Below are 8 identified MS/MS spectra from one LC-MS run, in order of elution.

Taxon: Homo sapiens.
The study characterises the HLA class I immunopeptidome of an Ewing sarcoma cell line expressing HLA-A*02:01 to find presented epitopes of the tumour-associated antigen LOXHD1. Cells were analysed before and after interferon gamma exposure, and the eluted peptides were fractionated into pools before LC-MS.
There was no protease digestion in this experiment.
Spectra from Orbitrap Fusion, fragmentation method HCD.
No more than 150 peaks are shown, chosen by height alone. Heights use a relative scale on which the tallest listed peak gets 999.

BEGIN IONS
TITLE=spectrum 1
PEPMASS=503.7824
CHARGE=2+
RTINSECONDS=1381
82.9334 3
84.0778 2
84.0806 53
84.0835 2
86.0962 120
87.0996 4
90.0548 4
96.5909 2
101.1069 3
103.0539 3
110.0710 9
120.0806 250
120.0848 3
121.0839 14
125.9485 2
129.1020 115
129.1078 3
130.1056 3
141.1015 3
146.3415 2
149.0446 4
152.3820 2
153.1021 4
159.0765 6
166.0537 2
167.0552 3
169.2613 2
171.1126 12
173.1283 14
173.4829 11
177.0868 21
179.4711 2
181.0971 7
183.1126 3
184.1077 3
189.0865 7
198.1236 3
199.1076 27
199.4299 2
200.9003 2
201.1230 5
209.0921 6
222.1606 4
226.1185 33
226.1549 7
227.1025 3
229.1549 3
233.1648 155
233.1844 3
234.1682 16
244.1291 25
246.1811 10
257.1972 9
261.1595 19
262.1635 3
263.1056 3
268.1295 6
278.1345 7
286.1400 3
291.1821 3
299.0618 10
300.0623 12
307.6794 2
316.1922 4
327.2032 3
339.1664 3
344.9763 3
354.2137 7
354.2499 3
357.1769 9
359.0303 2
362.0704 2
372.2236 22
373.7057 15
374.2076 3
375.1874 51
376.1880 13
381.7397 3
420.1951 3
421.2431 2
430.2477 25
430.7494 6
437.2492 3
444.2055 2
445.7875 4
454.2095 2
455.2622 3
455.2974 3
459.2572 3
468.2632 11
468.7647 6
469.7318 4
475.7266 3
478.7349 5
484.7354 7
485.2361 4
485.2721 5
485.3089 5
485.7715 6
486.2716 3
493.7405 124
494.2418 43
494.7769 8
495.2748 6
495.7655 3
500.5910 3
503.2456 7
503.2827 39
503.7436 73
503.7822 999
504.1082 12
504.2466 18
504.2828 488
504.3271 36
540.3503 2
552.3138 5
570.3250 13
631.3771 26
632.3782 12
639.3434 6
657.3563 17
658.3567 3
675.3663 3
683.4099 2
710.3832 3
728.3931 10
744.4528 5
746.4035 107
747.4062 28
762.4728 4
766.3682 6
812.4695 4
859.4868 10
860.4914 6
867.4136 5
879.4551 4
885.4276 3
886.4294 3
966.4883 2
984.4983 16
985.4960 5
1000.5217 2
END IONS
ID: FIDKKPTSA
Assignment confidence: 99%
Explained peaks:
  90.0548 y1
  177.0868 y2
  278.1345 y3
  375.1874 y4
  631.3771 y6
  316.1922 y6^2
  746.4035 y7
  373.7057 y7^2
  859.4868 y8
  430.2477 y8^2
  261.1595 b2
  459.2572 b8^2
  159.0765 y2-H2O
  357.1769 y4-H2O
  485.2721 y5-H2O
  307.6794 y6-NH3^2
  728.3931 y7-H2O
  421.2431 y8-H2O^2
  244.1291 b4-NH3^2
  812.4695 b7-H2O
  233.1648 a2
  494.7769 parent-H2O^2
  503.7822 parent^2
  171.1126 internal-PT-CO
  181.0971 internal-PT-H2O
  189.0865 internal-TS
  199.1076 internal-PT
  226.1549 internal-KP
  257.1972 internal-KK
  268.1295 internal-PTS-H2O
  286.1400 internal-PTS
  327.2032 internal-KPT
  354.2499 internal-KKP
  372.2236 internal-DKK
  455.2974 internal-KKPT
  485.3089 internal-IDKK
  84.0806 immonium K-NH3
  86.0962 immonium L/I
  101.1069 immonium K
  120.0806 immonium F
  87.0996 immonium L/I 13C
  121.0839 immonium F 13C
  234.1682 a2 13C
  262.1635 b2 13C
  374.2076 y7^2 13C
  376.1880 y4 13C
  430.7494 y8^2 13C
  486.2716 y5-H2O 13C
  495.2748 parent-H2O^2 13C
  504.2828 parent^2 13C
  632.3782 y6 13C
  747.4062 y7 13C
  860.4914 y8 13C

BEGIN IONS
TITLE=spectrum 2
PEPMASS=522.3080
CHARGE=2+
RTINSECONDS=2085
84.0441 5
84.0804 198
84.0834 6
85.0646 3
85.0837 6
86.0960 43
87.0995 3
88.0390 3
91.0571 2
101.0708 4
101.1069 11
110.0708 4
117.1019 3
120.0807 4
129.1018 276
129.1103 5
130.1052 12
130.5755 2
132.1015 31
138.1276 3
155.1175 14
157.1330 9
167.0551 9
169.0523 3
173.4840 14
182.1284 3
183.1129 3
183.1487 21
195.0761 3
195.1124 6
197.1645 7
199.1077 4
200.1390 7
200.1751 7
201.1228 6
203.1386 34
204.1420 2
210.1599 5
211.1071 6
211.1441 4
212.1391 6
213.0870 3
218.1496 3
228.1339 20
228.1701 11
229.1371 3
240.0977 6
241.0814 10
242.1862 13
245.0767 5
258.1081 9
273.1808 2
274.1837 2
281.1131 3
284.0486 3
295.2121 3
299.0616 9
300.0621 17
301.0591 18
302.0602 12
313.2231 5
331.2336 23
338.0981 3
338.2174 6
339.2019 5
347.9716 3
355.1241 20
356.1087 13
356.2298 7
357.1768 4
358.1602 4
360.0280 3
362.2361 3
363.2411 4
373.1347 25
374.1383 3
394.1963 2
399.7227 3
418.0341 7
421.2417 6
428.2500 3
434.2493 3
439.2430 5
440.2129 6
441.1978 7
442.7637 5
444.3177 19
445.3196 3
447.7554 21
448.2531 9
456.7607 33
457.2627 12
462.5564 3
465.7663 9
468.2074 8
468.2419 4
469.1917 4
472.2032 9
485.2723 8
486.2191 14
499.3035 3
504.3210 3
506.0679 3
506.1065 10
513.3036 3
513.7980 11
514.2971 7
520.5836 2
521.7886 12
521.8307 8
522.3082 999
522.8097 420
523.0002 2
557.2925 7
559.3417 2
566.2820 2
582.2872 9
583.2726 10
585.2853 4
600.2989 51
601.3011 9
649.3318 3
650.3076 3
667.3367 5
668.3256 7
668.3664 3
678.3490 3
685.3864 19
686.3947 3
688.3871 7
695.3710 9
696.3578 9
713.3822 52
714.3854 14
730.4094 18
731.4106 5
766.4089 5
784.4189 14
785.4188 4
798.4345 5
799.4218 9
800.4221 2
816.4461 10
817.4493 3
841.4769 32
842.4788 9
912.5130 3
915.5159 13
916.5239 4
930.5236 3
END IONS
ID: KVQEDIKAL
Assignment confidence: 99%
Explained peaks:
  132.1015 y1
  203.1386 y2
  331.2336 y3
  444.3177 y4
  559.3417 y5
  688.3871 y6
  816.4461 y7
  915.5159 y8
  228.1701 b2
  356.2298 b3
  485.2723 b4
  600.2989 b5
  713.3822 b6
  841.4769 b7
  421.2417 b7^2
  912.5130 b8
  456.7607 b8^2
  313.2231 y3-H2O
  798.4345 y7-H2O
  799.4218 y7-NH3
  399.7227 y7-H2O^2
  210.1599 b2-H2O
  211.1441 b2-NH3
  338.2174 b3-H2O
  339.2019 b3-NH3
  468.2419 b4-NH3
  582.2872 b5-H2O
  583.2726 b5-NH3
  695.3710 b6-H2O
  696.3578 b6-NH3
  447.7554 b8-H2O^2
  101.1069 a1
  200.1751 a2
  685.3864 a6
  513.3036 parent-H2O^2
  513.7980 parent-NH3^2
  522.3082 parent^2
  355.1241 internal-QED-H2O
  357.1768 internal-VQE
  358.1602 internal-EDI
  373.1347 internal-QED
  428.2500 internal-DIKA
  472.2032 internal-VQED
  486.2191 internal-QEDI
  84.0441 immonium E-H2O
  84.0804 immonium K-NH3
  86.0960 immonium L/I
  88.0390 immonium D
  101.0708 immonium Q
  85.0837 immonium K-NH3 13C
  87.0995 immonium L/I 13C
  204.1420 y2 13C
  374.1383 internal-QED 13C
  445.3196 y4 13C
  448.2531 b8-H2O^2 13C
  457.2627 b8^2 13C
  514.2971 parent-NH3^2 13C
  522.8097 parent^2 13C
  601.3011 b5 13C
  686.3947 a6 13C
  714.3854 b6 13C
  800.4221 y7-NH3 13C
  817.4493 y7 13C
  842.4788 b7 13C
  916.5239 y8 13C

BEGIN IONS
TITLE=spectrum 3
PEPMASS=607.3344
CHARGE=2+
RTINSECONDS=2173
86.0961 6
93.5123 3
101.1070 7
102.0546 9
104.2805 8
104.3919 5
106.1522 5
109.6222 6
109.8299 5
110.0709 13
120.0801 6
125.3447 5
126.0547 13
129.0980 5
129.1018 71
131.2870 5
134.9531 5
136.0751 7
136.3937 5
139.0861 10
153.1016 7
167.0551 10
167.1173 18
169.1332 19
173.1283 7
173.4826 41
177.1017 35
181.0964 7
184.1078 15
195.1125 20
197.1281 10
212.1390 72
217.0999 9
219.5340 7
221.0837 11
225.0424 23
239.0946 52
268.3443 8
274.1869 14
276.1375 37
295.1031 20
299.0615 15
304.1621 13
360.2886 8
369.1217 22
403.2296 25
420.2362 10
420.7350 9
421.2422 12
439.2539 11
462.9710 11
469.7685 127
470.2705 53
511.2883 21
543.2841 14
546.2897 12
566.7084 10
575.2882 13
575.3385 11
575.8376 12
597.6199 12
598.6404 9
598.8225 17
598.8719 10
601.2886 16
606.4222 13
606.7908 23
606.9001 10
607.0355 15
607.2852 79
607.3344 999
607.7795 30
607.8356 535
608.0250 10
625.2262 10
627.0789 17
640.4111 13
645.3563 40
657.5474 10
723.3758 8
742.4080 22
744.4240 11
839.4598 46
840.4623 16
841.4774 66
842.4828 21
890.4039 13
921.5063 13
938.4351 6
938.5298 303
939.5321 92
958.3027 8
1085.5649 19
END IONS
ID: KM[Oxidation]PPVLEERV
Assignment confidence: 99%
Explained peaks:
  274.1869 y2
  403.2296 y3
  645.3563 y5
  744.4240 y6
  841.4774 y7
  421.2422 y7^2
  938.5298 y8
  469.7685 y8^2
  1085.5649 y9
  543.2841 y9^2
  276.1375 b2
  921.5063 y8-NH3
  511.2883 y9-CH4SO^2
  212.1390 b2-CH4SO
  101.1070 a1
  575.3385 parent-CH4SO^2
  598.8225 parent-NH3^2
  607.3344 parent^2
  167.1173 internal-PP-CO
  169.1332 internal-PV-CO
  195.1125 internal-PP
  197.1281 internal-PV
  439.2539 internal-PVLE
  86.0961 immonium L/I
  102.0546 immonium E
  470.2705 y8^2 13C
  575.8376 parent-CH4SO^2 13C
  607.8356 parent^2 13C
  842.4828 y7 13C
  939.5321 y8 13C

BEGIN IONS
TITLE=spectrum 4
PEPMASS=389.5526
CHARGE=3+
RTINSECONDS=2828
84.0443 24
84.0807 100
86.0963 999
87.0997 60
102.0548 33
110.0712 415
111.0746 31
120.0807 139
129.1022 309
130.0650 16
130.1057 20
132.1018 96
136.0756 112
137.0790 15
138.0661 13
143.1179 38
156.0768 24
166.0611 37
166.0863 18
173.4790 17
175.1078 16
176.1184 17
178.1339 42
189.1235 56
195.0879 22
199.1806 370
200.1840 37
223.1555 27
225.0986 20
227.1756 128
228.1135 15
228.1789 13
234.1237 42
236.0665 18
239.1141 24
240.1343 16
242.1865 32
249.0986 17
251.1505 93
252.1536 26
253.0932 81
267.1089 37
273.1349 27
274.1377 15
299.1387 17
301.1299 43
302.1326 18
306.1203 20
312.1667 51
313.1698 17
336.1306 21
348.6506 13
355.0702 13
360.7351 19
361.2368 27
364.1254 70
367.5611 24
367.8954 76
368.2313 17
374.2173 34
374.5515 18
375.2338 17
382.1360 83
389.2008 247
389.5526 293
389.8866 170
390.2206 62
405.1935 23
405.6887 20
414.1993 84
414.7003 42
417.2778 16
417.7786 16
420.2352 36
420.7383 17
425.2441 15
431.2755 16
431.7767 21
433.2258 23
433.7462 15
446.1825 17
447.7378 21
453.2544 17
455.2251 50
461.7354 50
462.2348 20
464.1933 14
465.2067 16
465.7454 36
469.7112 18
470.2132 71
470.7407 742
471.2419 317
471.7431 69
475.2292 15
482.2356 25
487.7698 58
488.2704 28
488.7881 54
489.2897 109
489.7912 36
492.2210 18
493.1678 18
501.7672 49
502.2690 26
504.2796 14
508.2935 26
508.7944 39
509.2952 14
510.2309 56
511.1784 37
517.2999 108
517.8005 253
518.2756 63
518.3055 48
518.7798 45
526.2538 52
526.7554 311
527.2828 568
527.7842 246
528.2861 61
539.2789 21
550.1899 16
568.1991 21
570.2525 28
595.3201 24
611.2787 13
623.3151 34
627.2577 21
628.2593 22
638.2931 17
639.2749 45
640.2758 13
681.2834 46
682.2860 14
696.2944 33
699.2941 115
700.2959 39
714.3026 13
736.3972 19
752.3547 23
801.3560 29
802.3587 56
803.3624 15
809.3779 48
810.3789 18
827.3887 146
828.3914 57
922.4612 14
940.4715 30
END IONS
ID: LLLKEDHEGL
Assignment confidence: 99%
Explained peaks:
  132.1018 y1
  189.1235 y2
  455.2251 y4
  228.1135 y4^2
  570.2525 y5
  699.2941 y6
  827.3887 y7
  414.1993 y7^2
  940.4715 y8
  470.7407 y8^2
  527.2828 y9^2
  227.1756 b2
  425.2441 b7^2
  518.2756 b9^2
  681.2834 y6-H2O
  809.3779 y7-H2O
  405.1935 y7-H2O^2
  405.6887 y7-NH3^2
  922.4612 y8-H2O
  461.7354 y8-H2O^2
  199.1806 a2
  389.5526 parent^3
  225.0986 internal-DH-CO
  239.1141 internal-HE-CO
  242.1865 internal-LK
  249.0986 internal-HE-H2O
  253.0932 internal-DH
  267.1089 internal-HE
  364.1254 internal-EDH-H2O
  382.1360 internal-EDH
  510.2309 internal-KEDH
  511.1784 internal-EDHE
  84.0443 immonium E-H2O
  84.0807 immonium K-NH3
  86.0963 immonium L/I
  102.0548 immonium E
  110.0712 immonium H
  87.0997 immonium L/I 13C
  111.0746 immonium H 13C
  200.1840 a2 13C
  228.1789 b2 13C
  389.8866 parent^3 13C
  390.2206 parent^3 13C2
  414.7003 y7^2 13C
  462.2348 y8-H2O^2 13C
  471.2419 y8^2 13C
  471.7431 y8^2 13C2
  518.7798 b9^2 13C
  527.7842 y9^2 13C
  528.2861 y9^2 13C2
  682.2860 y6-H2O 13C
  700.2959 y6 13C
  810.3789 y7-H2O 13C
  828.3914 y7 13C

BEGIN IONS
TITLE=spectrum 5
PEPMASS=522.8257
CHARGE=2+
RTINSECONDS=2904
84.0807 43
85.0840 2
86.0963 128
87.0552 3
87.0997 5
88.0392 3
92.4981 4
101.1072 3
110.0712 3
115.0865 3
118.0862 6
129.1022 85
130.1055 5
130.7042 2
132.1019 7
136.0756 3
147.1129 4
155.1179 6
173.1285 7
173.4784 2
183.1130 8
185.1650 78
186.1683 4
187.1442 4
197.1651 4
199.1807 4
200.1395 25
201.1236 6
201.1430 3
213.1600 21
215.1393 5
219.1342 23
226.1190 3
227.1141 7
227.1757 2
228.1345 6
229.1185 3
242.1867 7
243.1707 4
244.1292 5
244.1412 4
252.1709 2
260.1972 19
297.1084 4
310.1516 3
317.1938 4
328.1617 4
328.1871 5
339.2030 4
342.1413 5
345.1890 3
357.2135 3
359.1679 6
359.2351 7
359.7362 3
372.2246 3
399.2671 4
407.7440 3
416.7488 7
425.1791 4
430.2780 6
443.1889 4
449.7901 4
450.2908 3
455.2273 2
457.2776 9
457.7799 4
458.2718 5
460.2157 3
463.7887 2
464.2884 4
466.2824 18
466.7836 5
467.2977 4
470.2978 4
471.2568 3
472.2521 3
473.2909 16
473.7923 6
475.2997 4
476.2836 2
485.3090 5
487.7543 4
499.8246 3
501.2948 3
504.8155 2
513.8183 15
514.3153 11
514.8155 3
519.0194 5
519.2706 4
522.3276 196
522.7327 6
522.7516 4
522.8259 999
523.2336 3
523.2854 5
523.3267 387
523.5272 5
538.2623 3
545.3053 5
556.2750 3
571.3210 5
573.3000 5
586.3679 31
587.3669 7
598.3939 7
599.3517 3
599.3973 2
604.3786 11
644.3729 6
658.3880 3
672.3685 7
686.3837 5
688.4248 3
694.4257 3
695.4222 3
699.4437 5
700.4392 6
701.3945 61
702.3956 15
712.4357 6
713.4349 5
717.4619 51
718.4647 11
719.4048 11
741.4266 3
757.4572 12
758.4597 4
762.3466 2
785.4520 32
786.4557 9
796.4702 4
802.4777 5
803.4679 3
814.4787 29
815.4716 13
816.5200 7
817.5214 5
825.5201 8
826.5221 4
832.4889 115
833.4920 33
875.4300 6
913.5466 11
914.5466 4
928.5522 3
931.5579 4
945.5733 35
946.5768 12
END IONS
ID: VLDSRTLKL
Assignment confidence: 99%
Explained peaks:
  132.1019 y1
  260.1972 y2
  717.4619 y6
  359.2351 y6^2
  832.4889 y7
  416.7488 y7^2
  945.5733 y8
  473.2909 y8^2
  213.1600 b2
  328.1871 b3
  571.3210 b5
  672.3685 b6
  785.4520 b7
  913.5466 b8
  457.2776 b8^2
  242.1867 y2-H2O
  243.1707 y2-NH3
  700.4392 y6-NH3
  814.4787 y7-H2O
  407.7440 y7-H2O^2
  928.5522 y8-NH3
  464.2884 y8-H2O^2
  185.1650 a2
  644.3729 a6
  757.4572 a7
  513.8183 parent-H2O^2
  522.8259 parent^2
  187.1442 internal-TL-CO
  201.1236 internal-LD-CO
  215.1393 internal-TL
  229.1185 internal-LD
  244.1412 internal-SR
  345.1890 internal-SRT
  359.1679 internal-DSR
  458.2718 internal-SRTL
  460.2157 internal-DSRT
  472.2521 internal-LDSR
  84.0807 immonium K-NH3
  86.0963 immonium L/I
  88.0392 immonium D
  101.1072 immonium K
  85.0840 immonium K-NH3 13C
  87.0997 immonium L/I 13C
  186.1683 a2 13C
  359.7362 y6^2 13C
  457.7799 b8^2 13C
  473.7923 y8^2 13C
  514.3153 parent-H2O^2 13C
  514.8155 parent-H2O^2 13C2
  523.3267 parent^2 13C
  718.4647 y6 13C
  758.4597 a7 13C
  786.4557 b7 13C
  833.4920 y7 13C
  914.5466 b8 13C
  946.5768 y8 13C

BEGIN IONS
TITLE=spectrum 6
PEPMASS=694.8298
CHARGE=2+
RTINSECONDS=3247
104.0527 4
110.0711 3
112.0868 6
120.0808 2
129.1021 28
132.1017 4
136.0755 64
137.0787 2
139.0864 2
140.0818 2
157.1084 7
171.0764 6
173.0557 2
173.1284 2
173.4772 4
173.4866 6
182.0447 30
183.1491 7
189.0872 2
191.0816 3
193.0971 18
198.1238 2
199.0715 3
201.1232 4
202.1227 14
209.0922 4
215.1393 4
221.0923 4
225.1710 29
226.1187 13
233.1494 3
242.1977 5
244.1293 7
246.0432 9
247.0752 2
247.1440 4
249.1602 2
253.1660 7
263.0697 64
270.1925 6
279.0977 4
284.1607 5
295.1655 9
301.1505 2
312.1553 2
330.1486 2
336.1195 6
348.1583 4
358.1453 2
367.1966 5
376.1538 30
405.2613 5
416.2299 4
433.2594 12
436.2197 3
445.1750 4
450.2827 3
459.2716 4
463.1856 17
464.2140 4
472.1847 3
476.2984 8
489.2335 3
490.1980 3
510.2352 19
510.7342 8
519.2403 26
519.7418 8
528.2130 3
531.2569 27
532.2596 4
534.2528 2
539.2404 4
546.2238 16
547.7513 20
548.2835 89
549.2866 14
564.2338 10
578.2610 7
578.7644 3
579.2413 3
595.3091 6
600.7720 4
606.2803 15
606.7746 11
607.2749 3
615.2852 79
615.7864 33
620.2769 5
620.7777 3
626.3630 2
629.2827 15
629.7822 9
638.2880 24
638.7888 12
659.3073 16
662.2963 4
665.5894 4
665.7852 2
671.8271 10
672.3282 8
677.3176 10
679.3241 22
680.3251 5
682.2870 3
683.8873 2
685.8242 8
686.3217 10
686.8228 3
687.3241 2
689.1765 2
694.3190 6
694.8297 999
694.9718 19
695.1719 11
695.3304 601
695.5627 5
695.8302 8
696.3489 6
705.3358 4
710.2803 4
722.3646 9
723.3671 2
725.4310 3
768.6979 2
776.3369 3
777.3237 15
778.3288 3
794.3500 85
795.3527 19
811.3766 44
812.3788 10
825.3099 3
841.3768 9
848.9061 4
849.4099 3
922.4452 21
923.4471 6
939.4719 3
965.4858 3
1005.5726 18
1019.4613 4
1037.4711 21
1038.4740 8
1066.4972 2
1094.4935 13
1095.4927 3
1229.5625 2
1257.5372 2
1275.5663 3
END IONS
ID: RIYDMDKDGYI
Assignment confidence: 99%
Explained peaks:
  132.1017 y1
  295.1655 y2
  595.3091 y5
  841.3768 y7
  270.1925 b2
  433.2594 b3
  548.2835 b4
  679.3241 b5
  794.3500 b6
  922.4452 b7
  1037.4711 b8
  519.2403 b8^2
  1094.4935 b9
  547.7513 b9^2
  629.2827 b10^2
  253.1660 b2-NH3
  416.2299 b3-NH3
  531.2569 b4-NH3
  662.2963 b5-NH3
  776.3369 b6-H2O
  777.3237 b6-NH3
  1019.4613 b8-H2O
  510.2352 b8-H2O^2
  539.2404 b9-NH3^2
  620.2769 b10-H2O^2
  242.1977 a2
  405.2613 a3
  1066.4972 a9
  685.8242 parent-H2O^2
  686.3217 parent-NH3^2
  694.8297 parent^2
  173.0557 internal-DG
  193.0971 internal-GY-CO
  221.0923 internal-GY
  244.1293 internal-DK
  247.0752 internal-DM
  279.0977 internal-YD
  301.1505 internal-KDG
  336.1195 internal-DGY
  464.2140 internal-KDGY
  490.1980 internal-DMDK
  104.0527 immonium M
  112.0868 immonium R-NH3
  136.0755 immonium Y
  137.0787 immonium Y 13C
  510.7342 b8-H2O^2 13C
  519.7418 b8^2 13C
  532.2596 b4-NH3 13C
  549.2866 b4 13C
  620.7777 b10-H2O^2 13C
  629.7822 b10^2 13C
  680.3251 b5 13C
  686.8228 parent-NH3^2 13C
  687.3241 parent-NH3^2 13C2
  695.3304 parent^2 13C
  695.8302 parent^2 13C2
  778.3288 b6-NH3 13C
  795.3527 b6 13C
  923.4471 b7 13C
  1038.4740 b8 13C
  1095.4927 b9 13C

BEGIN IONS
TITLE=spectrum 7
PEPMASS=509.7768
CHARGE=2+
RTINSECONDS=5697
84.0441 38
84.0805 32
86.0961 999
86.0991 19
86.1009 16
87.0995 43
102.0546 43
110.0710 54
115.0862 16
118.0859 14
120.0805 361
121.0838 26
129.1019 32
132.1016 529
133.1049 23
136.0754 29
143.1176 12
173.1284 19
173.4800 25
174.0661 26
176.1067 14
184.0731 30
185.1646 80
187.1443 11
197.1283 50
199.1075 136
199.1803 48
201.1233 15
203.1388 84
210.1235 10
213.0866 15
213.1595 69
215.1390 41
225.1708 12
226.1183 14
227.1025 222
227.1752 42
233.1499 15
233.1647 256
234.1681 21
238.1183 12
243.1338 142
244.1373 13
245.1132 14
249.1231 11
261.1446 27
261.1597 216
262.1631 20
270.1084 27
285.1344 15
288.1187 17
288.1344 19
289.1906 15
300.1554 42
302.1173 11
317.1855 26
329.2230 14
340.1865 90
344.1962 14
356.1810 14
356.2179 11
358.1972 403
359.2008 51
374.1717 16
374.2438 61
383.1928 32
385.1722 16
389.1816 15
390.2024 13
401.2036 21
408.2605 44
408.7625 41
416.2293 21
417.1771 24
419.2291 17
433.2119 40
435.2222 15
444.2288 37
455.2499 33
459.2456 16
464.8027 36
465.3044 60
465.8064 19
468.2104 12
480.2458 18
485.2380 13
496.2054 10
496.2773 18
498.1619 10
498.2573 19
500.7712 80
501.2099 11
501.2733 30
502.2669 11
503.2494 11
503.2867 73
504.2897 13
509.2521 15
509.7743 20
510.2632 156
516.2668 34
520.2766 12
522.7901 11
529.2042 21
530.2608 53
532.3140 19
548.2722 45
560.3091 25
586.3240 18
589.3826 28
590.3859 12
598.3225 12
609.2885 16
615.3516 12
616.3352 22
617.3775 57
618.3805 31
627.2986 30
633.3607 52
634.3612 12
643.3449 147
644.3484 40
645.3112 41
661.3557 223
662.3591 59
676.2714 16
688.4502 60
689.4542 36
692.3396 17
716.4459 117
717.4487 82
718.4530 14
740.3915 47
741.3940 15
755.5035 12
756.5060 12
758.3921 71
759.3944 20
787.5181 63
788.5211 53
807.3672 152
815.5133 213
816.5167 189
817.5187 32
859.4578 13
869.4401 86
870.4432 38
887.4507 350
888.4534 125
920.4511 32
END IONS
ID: FLLEGTPEI
Assignment confidence: 99%
Explained peaks:
  132.1016 y1
  261.1446 y2
  358.1972 y3
  459.2456 y4
  516.2668 y5
  645.3112 y6
  758.3921 y7
  261.1597 b2
  374.2438 b3
  503.2867 b4
  560.3091 b5
  661.3557 b6
  887.4507 b8
  243.1338 y2-H2O
  340.1865 y3-H2O
  498.2573 y5-H2O
  627.2986 y6-H2O
  643.3449 b6-H2O
  740.3915 b7-H2O
  869.4401 b8-H2O
  233.1647 a2
  532.3140 a5
  633.3607 a6
  859.4578 a8
  500.7712 parent-H2O^2
  509.7743 parent^2
  199.1075 internal-TP
  199.1803 internal-LL-CO
  227.1025 internal-PE
  227.1752 internal-LL
  270.1084 internal-EGT-H2O
  288.1187 internal-EGT
  300.1554 internal-LEG
  356.2179 internal-LLE
  385.1722 internal-EGTP
  401.2036 internal-LEGT
  84.0441 immonium E-H2O
  86.0961 immonium L/I
  102.0546 immonium E
  120.0805 immonium F
  87.0995 immonium L/I 13C
  121.0838 immonium F 13C
  133.1049 y1 13C
  234.1681 a2 13C
  244.1373 y2-H2O 13C
  262.1631 b2 13C
  359.2008 y3 13C
  501.2733 parent-H2O^2 13C
  504.2897 b4 13C
  634.3612 a6 13C
  644.3484 b6-H2O 13C
  662.3591 b6 13C
  741.3940 b7-H2O 13C
  759.3944 y7 13C
  870.4432 b8-H2O 13C
  888.4534 b8 13C

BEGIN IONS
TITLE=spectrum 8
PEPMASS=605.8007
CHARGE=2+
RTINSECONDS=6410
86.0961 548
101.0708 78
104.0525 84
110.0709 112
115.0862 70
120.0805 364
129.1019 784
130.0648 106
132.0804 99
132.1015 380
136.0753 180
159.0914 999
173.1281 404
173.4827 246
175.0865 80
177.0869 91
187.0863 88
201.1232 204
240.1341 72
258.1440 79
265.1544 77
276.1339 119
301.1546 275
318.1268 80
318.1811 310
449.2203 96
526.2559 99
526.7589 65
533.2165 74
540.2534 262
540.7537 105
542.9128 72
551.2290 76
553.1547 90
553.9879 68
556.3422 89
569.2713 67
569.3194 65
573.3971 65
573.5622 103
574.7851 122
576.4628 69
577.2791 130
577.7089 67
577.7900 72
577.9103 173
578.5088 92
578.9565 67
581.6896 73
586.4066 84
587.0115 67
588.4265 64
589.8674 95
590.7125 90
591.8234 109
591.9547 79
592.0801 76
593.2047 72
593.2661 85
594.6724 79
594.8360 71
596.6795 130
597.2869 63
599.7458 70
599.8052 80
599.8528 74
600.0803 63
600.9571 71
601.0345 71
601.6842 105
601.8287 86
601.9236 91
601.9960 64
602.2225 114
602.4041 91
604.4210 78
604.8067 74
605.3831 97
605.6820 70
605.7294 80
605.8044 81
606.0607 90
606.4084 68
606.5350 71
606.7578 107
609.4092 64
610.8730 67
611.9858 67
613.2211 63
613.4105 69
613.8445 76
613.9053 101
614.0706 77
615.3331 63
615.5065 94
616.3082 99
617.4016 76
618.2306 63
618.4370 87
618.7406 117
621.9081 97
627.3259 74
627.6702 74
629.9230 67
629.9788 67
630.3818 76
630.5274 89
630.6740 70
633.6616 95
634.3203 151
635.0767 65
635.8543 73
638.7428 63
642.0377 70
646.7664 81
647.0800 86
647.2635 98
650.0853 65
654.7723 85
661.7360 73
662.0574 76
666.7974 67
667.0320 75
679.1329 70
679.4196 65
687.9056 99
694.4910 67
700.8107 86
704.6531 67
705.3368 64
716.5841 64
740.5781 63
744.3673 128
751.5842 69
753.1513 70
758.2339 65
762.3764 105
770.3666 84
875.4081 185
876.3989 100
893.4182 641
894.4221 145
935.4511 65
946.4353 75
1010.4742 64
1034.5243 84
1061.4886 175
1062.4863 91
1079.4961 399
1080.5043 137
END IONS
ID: SLGTFQQMWI
Assignment confidence: 99%
Explained peaks:
  132.1015 y1
  318.1811 y2
  449.2203 y3
  577.2791 y4
  705.3368 y5
  1010.4742 y8
  201.1232 b2
  258.1440 b3
  634.3203 b6
  762.3764 b7
  893.4182 b8
  1079.4961 b9
  935.4511 y7-H2O
  240.1341 b3-H2O
  616.3082 b6-H2O
  744.3673 b7-H2O
  875.4081 b8-H2O
  1061.4886 b9-H2O
  173.1281 a2
  597.2869 parent-NH3^2
  276.1339 internal-FQ
  318.1268 internal-MW
  86.0961 immonium L/I
  101.0708 immonium Q
  104.0525 immonium M
  120.0805 immonium F
  159.0914 immonium W
  894.4221 b8 13C
  1062.4863 b9-H2O 13C
  1080.5043 b9 13C